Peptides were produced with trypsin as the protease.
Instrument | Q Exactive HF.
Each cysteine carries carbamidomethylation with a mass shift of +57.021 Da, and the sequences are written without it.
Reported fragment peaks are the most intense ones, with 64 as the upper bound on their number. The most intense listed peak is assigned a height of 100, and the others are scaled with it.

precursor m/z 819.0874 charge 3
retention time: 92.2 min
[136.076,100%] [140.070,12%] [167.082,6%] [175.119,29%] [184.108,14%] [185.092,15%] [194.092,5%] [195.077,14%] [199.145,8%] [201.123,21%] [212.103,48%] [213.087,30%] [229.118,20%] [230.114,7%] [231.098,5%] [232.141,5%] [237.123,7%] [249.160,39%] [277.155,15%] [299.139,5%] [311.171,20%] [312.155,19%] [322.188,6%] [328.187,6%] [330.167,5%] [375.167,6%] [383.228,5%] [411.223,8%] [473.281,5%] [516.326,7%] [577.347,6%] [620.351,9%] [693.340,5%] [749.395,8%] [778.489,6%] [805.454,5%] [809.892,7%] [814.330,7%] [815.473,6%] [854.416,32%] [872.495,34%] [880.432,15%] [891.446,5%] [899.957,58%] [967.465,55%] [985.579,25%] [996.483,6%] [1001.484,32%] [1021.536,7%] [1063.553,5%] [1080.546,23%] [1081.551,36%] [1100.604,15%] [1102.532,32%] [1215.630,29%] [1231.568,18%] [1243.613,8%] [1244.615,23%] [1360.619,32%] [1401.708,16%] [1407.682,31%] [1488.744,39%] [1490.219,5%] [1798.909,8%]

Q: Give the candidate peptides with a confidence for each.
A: ETVVEVPNVSWDDIGGLENVKR [0.99]

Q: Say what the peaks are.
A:
- y1, 175.119
- b2-H2O, 213.087
- b2, 231.098
- int(VPN), 311.171
- b3-H2O, 312.155
- int(VVE), 328.187
- b3, 330.167
- b4-H2O, 411.223
- y4, 516.326
- y7, 815.473
- y8, 872.495
- y16-NH3^2, 891.446
- y16^2, 899.957
- y9, 985.579
- y19^2, 1063.553
- y10, 1100.604
- y11, 1215.630
- y12, 1401.708
- y13, 1488.744
- y16, 1798.909
Further peaks fit a co-eluting peptide: QTYYLSMEFLQGR/2 at m/z 818.39, with b2 230.114, y2 232.141, y4 473.281, y5 620.351, y6 749.395, y7 880.432, y8 967.465, y9 1080.546, y10 1243.613